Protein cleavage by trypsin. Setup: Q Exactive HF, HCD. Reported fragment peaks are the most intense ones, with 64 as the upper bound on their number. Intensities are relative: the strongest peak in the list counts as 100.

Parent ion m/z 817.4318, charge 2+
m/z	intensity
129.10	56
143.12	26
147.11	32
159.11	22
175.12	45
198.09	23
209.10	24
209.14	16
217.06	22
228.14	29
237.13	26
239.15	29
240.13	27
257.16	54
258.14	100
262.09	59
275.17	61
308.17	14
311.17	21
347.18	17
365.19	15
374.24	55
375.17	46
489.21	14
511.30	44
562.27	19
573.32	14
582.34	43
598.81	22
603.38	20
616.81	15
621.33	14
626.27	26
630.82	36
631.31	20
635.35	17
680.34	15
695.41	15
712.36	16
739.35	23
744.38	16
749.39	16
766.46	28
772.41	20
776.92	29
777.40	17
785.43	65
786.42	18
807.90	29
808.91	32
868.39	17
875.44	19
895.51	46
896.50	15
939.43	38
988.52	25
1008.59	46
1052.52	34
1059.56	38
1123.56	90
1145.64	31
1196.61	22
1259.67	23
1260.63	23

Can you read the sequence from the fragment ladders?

Charge 2+ and m/z 817.4318 put the neutral mass of the precursor at 1632.849 Da.

y ladder, read from the C-terminal end, beginning with water plus a proton (19.018):
y1 147.11: +128.09 = K
y2 275.17: +128.06 = Q
y3 374.24: +99.07 = V
y4 511.30: +137.06 = H
y5 582.34: +71.04 = A
y6 695.41: +113.07 = L/I
y7 766.46: +71.05 = A
y8 895.51: +129.05 = E
y9 1008.59: +113.08 = L/I
y10 1145.64: +137.05 = H
y11 1259.67: +114.03 = N
Subtracting the last y ion from MH+: 374.19 = a stretch of undetermined residues

b series (read from the N-terminus; start 1.007, a proton):
b2 262.09: +261.08 = a gap that may be C(+57.02) + T, or M(+15.99) + N (this step gives no order)
b3 375.17: +113.08 = L/I
b4 489.21: +114.04 = N
b5 626.27: +137.06 = H
b6 739.35: +113.08 = L/I
b7 868.39: +129.04 = E
b8 939.43: +71.04 = A
b9 1052.52: +113.09 = L/I
b10 1123.56: +71.04 = A
b11 1260.63: +137.07 = H
Subtracting water and the last b ion from MH+: 355.22 = a stretch of undetermined residues

These singly charged ions give only part of the sequence: <gap 261.08>LNHLEALAHVQK. Any L could be I.

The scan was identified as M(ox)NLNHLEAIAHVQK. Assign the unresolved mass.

261.08 Da is M(ox)N, whose residues add up to 261.078.
Whole peptide: calculated 1632.841 Da, measured 1632.849.

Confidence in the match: 0.99
Assignments: [(129.10, "y1-H2O+"), (147.11, "y1+"), (198.09, "b2-CH4SO+"), (209.10, "internal-AH"), (209.14, "internal-HV-CO"), (228.14, "internal-NL"), (237.13, "internal-HV"), (257.16, "y2-H2O+"), (258.14, "y2-NH3+"), (262.09, "b2+"), (275.17, "y2+"), (308.17, "internal-AHV"), (311.17, "b3-CH4SO+"), (347.18, "a3+"), (365.19, "internal-LNH"), (374.24, "y3+"), (375.17, "b3+"), (489.21, "b4+"), (511.30, "y4+"), (562.27, "b10++"), (573.32, "y10++"), (582.34, "y5+"), (621.33, "y11-H2O++"), (626.27, "b5+"), (630.82, "b11++"), (680.34, "b12++"), (695.41, "y6+"), (739.35, "b6+"), (744.38, "b13++"), (766.46, "y7+"), (785.43, "precursor-CH4SO++"), (808.91, "precursor-NH3++"), (868.39, "b7+"), (875.44, "b8-CH4SO+"), (895.51, "y8+"), (939.43, "b8+"), (988.52, "b9-CH4SO+"), (1008.59, "y9+"), (1052.52, "b9+"), (1059.56, "b10-CH4SO+"), (1123.56, "b10+"), (1145.64, "y10+"), (1196.61, "b11-CH4SO+"), (1259.67, "y11+"), (1260.63, "b11+")]